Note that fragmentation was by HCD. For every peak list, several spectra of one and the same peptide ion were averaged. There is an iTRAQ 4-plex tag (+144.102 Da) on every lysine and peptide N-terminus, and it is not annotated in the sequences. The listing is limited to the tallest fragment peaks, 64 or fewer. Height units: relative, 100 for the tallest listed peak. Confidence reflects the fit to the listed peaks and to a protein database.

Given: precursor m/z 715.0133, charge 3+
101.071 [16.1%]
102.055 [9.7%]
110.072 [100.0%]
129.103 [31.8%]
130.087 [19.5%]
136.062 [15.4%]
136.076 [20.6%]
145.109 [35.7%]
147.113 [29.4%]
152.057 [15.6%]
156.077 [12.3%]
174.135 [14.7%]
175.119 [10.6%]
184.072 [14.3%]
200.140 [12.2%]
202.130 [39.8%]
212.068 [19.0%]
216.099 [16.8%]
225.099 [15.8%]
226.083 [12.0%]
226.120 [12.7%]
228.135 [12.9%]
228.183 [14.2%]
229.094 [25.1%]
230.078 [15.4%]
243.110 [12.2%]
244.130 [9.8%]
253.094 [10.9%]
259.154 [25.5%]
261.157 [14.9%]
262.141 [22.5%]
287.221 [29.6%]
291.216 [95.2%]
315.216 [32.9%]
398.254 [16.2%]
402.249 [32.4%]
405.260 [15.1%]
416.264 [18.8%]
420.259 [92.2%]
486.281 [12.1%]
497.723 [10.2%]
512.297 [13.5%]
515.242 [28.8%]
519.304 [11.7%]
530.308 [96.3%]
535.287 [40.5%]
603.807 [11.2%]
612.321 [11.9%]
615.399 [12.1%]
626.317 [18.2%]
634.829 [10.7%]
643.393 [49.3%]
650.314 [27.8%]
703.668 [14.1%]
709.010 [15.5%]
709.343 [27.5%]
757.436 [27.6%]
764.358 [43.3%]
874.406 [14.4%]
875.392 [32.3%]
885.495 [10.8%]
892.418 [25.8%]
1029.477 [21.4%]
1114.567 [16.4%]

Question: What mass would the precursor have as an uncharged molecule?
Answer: In daltons, 2142.018, from (m/z − 1.00728) × 3.

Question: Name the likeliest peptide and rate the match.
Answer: GITNINQNDHQNDDEK, 99%

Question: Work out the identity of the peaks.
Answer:
* 110.072 = Imm-H
* 530.308 = b4
* 291.216 = y1
* 420.259 = y2
* 643.393 = b5
* 764.358 = y5
* 535.287 = y3
* 202.130 = b1
* 145.109 = tag ion
* 315.216 = b2
* 402.249 = y2-18
* 875.392 = y6-17
* 287.221 = a2
* 515.242 = y7^2
* 650.314 = y4
* 757.436 = b6
* 709.343 = precursor-17^3
* 892.418 = y6
* 1029.477 = y7
* 416.264 = b3
* 626.317 = b10^2
* 216.099 = TN internal
* 1114.567 = b9
* 398.254 = b3-18
* 101.071 = Imm-Q
* 225.099 = DH-28 internal
* 709.010 = precursor-18^3
* 230.078 = ND internal
* 174.135 = a1
* 874.406 = y6-18
* 512.297 = b4-18
* 228.135 = NI internal
* 200.140 = NI-28 internal
* 243.110 = NQ internal
* 615.399 = a5
* 253.094 = DH internal
* 885.495 = b7
* 102.055 = Imm-E

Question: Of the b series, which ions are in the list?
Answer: b1, b2, b3, b4, b5, b6, b7, b9 and b10.

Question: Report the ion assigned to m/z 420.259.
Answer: At m/z 420.259: y2, corresponding to the last 2 residues (EK), charge 1+.